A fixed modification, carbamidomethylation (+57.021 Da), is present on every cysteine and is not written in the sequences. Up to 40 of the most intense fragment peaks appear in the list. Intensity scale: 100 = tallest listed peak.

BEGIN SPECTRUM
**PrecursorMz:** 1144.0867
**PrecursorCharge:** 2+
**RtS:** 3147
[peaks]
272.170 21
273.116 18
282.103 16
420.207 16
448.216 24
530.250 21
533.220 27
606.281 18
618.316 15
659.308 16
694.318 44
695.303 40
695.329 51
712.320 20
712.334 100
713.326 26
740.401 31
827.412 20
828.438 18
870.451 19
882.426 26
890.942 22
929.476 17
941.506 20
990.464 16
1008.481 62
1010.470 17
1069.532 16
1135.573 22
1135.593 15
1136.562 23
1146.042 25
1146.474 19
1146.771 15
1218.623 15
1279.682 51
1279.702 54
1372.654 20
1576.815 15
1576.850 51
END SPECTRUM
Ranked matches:
- YLGNTYPAGAPLEISPIEEPR (high)
Calculated monoisotopic mass: 2286.1532 Da
Precursor error: +2.5 ppm
Intensity explained: 46%
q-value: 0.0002
Protein match: DUF11 domain-containing protein (NEF87_004105, A0ABY6HWE5)
Order not fixed by the main ion series: Y1-N4, T5-Y6, P7-A10, P11-L12, E13-I14, P16-I17, P20-R21
Fragment assignments:
272.170: y(2)
273.116: int. GNT
448.216: b(4)
530.250: y(4)
694.318: b(6)-H2O
695.303: b(6)-NH3
712.334: b(6)
740.401: y(6)
827.412: y(7)
990.464: b(10)-H2O
1008.481: b(10)
1069.532: y(9)
1135.573: prec-NH3(2+)
1218.623: b(12)
1279.682: y(11)

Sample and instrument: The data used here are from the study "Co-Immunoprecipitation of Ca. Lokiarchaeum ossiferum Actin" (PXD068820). The sample originates from Candidatus Lokiarchaeum ossiferum. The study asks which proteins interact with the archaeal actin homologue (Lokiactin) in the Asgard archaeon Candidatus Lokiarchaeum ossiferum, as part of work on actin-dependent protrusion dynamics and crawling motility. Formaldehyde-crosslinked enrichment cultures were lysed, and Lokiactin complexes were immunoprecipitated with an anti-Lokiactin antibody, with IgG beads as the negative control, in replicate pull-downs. Conditions of this sample: material: formaldehyde-crosslinked cell lysate; treatment: IgG beads (control); extract: immunoprecipitation, on-bead digest. The proteins were cleaved with trypsin. For these measurements the instrument was timsTOF HT.